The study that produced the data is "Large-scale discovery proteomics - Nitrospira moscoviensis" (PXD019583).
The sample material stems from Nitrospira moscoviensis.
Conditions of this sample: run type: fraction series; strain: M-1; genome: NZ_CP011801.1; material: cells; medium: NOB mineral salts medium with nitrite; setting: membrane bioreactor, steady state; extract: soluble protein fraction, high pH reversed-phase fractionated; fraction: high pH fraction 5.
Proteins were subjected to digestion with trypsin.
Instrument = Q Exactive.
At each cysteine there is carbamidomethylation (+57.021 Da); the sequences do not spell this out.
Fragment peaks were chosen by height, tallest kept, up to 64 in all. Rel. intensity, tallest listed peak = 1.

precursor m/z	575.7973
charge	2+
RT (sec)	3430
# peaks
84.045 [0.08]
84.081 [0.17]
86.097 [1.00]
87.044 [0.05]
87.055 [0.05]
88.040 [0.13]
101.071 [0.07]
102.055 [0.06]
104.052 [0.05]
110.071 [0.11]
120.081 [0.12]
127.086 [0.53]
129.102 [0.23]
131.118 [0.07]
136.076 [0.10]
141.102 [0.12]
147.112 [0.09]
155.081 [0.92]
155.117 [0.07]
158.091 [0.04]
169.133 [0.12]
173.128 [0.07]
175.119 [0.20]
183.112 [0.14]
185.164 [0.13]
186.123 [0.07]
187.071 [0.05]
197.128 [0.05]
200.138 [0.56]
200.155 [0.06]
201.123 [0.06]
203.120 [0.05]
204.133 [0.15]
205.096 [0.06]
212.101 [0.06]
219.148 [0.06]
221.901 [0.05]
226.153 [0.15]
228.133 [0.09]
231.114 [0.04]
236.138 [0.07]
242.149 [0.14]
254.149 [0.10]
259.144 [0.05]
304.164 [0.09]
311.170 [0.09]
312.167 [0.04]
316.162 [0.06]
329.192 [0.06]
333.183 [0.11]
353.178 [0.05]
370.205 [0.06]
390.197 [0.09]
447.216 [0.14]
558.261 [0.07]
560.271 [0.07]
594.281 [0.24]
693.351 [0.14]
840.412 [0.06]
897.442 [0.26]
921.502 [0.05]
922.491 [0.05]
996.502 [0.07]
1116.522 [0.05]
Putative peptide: GPVGFVFGGEGK (confidence 99%)
Formula: C54H79N13O15
Calculated mass: 1149.5819 Da
Intensity explained: 46%
Backbone bonds with an ion: 9 of 11
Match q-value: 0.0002
From protein: Putative TrmH family tRNA/rRNA methyltransferase YacO (yacO, A0A0K2GJM8)
Residues: 196-207
Organism: Nitrospira moscoviensis
Marked peaks: y1 = 147.112 | y2 = 204.133 | y4 = 390.197 | y5 = 447.216 | y6 = 594.281 | y7 = 693.351 | y8 = 840.412 | y9 = 897.442 | y10 = 996.502 | b2 = 155.081 | b3 = 254.149 | b4 = 311.170 | y1-H2O = 129.102 | y2-H2O = 186.123 | b3-H2O = 236.138 | a2 = 127.086 | a3 = 226.153 | internal-VGF = 304.164 | immonium E-H2O = 84.045 | immonium K-NH3 = 84.081 | immonium E = 102.055 | immonium F = 120.081